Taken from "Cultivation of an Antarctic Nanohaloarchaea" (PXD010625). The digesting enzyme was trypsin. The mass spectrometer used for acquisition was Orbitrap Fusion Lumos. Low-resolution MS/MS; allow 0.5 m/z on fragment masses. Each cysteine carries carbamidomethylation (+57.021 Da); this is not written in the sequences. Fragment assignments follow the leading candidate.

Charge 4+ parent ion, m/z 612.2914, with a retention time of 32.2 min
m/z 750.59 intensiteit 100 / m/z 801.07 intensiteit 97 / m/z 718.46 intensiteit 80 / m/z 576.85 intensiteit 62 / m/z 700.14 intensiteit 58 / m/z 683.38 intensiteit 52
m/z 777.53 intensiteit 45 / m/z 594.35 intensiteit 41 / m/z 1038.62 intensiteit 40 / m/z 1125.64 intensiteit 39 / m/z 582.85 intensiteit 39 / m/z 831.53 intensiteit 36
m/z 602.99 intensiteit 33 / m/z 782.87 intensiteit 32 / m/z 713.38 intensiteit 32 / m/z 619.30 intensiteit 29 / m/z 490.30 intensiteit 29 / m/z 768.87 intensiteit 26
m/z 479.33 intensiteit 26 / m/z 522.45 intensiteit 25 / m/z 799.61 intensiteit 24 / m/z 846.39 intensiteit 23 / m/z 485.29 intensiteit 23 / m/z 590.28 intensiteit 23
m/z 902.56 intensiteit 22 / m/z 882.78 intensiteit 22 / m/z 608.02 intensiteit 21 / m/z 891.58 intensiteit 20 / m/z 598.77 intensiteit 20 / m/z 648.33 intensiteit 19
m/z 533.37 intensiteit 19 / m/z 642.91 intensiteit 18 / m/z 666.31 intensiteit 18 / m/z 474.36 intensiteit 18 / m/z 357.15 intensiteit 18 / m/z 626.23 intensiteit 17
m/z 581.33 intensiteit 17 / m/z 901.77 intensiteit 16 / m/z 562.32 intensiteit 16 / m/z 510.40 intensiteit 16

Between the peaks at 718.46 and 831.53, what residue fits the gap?
They sit 113.07 apart, and that matches leucine or isoleucine (L/I) (residue mass 113.08).

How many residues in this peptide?
The peptide has 22 residues.

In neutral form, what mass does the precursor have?
From (m/z − 1.00728) × 4 we get 2445.136 Da.

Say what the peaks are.
474.36 [b9^2], 479.33 [b5], 490.30 [y4], 598.77 [y10^2], 619.30 [y5], 626.23 [b6 or b12^2], 666.31 [b7-NH3], 683.38 [b7], 700.14 [y12^2], 718.46 [y6], 750.59 [y13^2], 799.61 [b15-H2O^2], 801.07 [y14^2], 831.53 [y7], 846.39 [b8], 882.78 [y15^2]

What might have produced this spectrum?
1) AHQAAFGYTTDSLDHLVEPM[Oxidation]AR (99%)

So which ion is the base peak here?
The signal at m/z 750.59 is annotated y13^2: the last 13 residues (TDSLDHLVEPMAR), charge 2+.